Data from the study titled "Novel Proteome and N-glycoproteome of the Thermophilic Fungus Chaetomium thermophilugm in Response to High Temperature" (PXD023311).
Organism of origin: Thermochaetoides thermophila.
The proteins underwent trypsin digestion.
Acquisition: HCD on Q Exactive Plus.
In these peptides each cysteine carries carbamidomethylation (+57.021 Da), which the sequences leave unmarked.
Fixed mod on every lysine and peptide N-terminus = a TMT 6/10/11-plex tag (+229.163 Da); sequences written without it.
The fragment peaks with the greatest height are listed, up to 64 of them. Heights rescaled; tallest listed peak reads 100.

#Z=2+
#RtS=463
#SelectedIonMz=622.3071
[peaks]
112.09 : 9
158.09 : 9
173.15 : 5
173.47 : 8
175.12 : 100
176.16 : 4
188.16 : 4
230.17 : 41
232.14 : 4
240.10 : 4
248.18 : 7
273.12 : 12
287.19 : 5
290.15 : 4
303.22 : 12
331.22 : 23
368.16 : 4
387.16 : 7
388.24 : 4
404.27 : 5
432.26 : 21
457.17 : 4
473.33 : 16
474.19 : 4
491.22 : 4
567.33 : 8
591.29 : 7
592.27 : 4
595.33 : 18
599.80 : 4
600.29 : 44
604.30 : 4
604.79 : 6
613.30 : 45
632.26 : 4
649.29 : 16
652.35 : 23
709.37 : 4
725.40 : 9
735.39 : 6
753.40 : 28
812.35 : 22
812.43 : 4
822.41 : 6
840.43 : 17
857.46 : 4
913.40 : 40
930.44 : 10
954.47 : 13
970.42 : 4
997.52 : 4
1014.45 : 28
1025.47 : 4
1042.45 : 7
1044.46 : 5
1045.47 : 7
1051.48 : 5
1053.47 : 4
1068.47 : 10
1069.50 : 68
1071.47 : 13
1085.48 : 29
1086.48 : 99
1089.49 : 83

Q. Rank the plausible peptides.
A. {"TTYGTSNDR": "very high, 99%"}

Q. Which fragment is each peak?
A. immonium R-NH3 at 112.09, y1-NH3+ at 158.09, y1+ at 175.12, tag ion at 230.17, y2-NH3+ at 273.12, y2+ at 290.15, a1+ at 303.22, b1+ at 331.22, y3-NH3+ at 387.16, a2+ at 404.27, b2+ at 432.26, y4-NH3+ at 474.19, y4+ at 491.22, a3+ at 567.33, y5+ at 592.27, b3+ at 595.33, p-H2O++ at 613.30, y6-NH3+ at 632.26, y6+ at 649.29, b4+ at 652.35, a5+ at 725.40, b5-H2O+ at 735.39, b5+ at 753.40, y7+ at 812.35, a6+ at 812.43, b6-H2O+ at 822.41, b6+ at 840.43, y8+ at 913.40, b7+ at 954.47, b8-H2O+ at 1051.48, b8+ at 1069.50

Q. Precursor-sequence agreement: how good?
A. That is an error of -3.8 ppm, since the calculated m/z is 622.3094.

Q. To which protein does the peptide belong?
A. Translation initiation factor 4B-like protein (CTHT_0026950, G0S6U9, Chaetomium thermophilum), residues 48 to 56.

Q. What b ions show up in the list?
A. b1, b2, b3, b4, b5, b6, b7 and b8.

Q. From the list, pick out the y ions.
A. y1, y2, y4, y5, y6, y7 and y8.